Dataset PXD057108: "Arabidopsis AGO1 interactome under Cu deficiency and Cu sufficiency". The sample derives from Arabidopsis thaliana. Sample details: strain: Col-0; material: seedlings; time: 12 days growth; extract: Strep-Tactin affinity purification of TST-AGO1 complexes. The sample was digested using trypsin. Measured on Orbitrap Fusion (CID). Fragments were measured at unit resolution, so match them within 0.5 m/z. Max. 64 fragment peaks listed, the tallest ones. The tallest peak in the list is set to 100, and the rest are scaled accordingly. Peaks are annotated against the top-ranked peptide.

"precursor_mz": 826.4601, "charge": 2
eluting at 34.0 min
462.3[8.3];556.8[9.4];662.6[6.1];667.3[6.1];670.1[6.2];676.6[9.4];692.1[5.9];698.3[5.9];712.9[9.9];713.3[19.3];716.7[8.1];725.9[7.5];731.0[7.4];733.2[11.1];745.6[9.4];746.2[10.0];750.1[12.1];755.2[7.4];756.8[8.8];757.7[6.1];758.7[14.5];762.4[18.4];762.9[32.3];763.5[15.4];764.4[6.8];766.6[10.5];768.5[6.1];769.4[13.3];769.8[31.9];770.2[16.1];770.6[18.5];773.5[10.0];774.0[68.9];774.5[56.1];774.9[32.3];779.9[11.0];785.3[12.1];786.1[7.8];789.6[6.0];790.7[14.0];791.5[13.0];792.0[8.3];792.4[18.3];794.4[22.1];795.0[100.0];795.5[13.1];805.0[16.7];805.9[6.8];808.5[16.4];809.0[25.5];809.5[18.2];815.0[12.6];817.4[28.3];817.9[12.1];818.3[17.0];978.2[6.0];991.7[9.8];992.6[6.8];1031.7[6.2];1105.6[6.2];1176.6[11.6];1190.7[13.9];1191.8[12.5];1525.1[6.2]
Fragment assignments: y14-H2O(2+) at 774.0; parent-H2O(2+) at 817.4; b11 at 1190.7; b11 13C at 1191.8; y9 at 991.7; y4 at 462.3; y9 13C at 992.6
Possible peptides:
  SYLIAISGEKKPAM[Oxidation]K, probability 60%
Precursor neutral mass: 1650.906 Da